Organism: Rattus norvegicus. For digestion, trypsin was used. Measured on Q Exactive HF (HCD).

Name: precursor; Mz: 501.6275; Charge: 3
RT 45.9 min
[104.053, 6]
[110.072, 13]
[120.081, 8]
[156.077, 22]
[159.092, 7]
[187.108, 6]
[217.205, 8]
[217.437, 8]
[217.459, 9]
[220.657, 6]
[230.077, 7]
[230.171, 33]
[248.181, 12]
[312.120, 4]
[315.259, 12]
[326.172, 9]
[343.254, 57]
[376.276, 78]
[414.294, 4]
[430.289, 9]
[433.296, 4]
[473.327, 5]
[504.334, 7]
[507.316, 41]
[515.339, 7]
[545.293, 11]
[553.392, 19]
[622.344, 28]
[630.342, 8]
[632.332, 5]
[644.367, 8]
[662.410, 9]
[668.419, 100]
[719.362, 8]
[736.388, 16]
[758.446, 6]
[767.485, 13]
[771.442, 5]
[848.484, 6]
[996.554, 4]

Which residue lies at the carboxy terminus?
K (lysine).

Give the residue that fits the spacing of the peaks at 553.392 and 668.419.
Measured gap 115.027 versus residue mass 115.027: a match to aspartate (D).

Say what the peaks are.
104.053 → immonium M
230.077 → internal ND
230.171 → tag ion
315.259 → a1
326.172 → internal PLD
343.254 → b1
376.276 → y1
507.316 → y2
553.392 → b3
622.344 → y3
668.419 → b4
719.362 → y4-NH3
736.388 → y4
767.485 → b5
996.554 → b7

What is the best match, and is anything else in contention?
[TMT6plex]-IPLDVNDMK[TMT6plex]
Probability correct: 99%

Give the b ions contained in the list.
b1, b3, b4, b5 and b7.